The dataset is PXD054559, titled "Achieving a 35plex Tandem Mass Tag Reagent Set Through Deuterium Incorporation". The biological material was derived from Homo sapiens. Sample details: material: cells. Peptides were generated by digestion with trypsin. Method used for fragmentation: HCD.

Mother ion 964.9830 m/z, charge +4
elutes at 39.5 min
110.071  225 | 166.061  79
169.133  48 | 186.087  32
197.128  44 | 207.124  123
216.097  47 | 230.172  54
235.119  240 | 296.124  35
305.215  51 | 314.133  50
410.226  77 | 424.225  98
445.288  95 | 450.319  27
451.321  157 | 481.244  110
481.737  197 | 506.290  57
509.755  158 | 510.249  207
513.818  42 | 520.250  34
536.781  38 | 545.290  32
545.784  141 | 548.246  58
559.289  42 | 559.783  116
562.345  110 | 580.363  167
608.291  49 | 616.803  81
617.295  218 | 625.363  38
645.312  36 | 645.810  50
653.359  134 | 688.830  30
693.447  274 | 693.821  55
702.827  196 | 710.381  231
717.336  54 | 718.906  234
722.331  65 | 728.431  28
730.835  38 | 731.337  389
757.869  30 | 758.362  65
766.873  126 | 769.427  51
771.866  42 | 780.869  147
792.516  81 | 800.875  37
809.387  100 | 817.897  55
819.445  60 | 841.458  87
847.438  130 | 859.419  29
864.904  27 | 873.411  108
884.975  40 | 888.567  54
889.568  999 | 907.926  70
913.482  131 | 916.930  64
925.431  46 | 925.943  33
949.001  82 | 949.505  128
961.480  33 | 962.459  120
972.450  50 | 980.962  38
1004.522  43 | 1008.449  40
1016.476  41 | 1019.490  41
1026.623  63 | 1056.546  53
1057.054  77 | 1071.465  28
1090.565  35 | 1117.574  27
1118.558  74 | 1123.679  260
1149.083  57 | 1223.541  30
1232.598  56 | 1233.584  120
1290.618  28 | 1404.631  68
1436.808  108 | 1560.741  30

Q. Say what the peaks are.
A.
y(1) +K[TMTpro] 451.32
y(2) +E 580.36
y(3) +L 693.45
y(4) +V 792.52
y(5) +P 889.57
y(5)^2+ 445.29
y(6) +H 1026.62
y(6)^2+ 513.82
y(7) +P 1123.68
y(7)^2+ 562.35
y(10) +PSE 1436.81
y(10)^2+ 718.91
y(11)^2+ +T 769.43
y(13)^2+ +GS 841.46
y(14)^2+ +S 884.98
y(15)^2+ +G 913.48
y(16)^2+ +A 949.00
y(18)^2+ +SQ 1056.55
y(20)^2+ +GQ 1149.08
b(3) +[TMTpro]-GSG 506.29
b(4) +F 653.36
b(5) +G 710.38
b(6) +H 847.44
b(6)^2+ 424.23
b(7) +N[Deamidated] 962.46
b(7)^2+ 481.74
b(8) +G 1019.49
b(8)^2+ 510.25
b(9) +V 1118.56
b(9)^2+ 559.78
b(10) +D 1233.58
b(10)^2+ 617.30
b(11) +G 1290.62
b(11)^2+ 645.81
b(12)^2+ +N 702.83
b(13)^2+ +G 731.34
b(14) +V 1560.74
b(14)^2+ 780.87
b(15)^2+ +G 809.39
b(16)^2+ +Q 873.41
b(17)^2+ +S 916.93
b(18)^2+ +Q 980.96
b(19)^2+ +A 1016.48
y(17)-17^2+ 1004.52
b(10)-18^2+ 608.29
b(12)-18^2+ 693.82
b(13)-18^2+ 722.33
b(14)-18^2+ 771.87
b(15)-17^2+ 800.88
b(16)-17^2+ 864.90
b(17)-18^2+ 907.93
b(18)-17^2+ 972.45
a(4) 625.36
a(6) 819.45
a(9) 1090.57
internal PV-28 169.13
internal GQ 186.09
internal PV 197.13
internal PH-28 207.12
internal QS 216.10
internal PH 235.12
internal PSE-18 296.12
internal PSE 314.13
internal PSEPH 548.25
imm H 110.07
intact tag 305.22
y(16)^2+ 13C 949.51
y(18)^2+ 13C 1057.05

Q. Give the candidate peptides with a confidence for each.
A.
  [TMTpro]-GSGFGHN[Deamidated]GVDGNGVGQSQAGSGSTPSEPHPVLEK[TMTpro] [0.95]

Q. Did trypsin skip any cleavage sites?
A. The peptide contains none.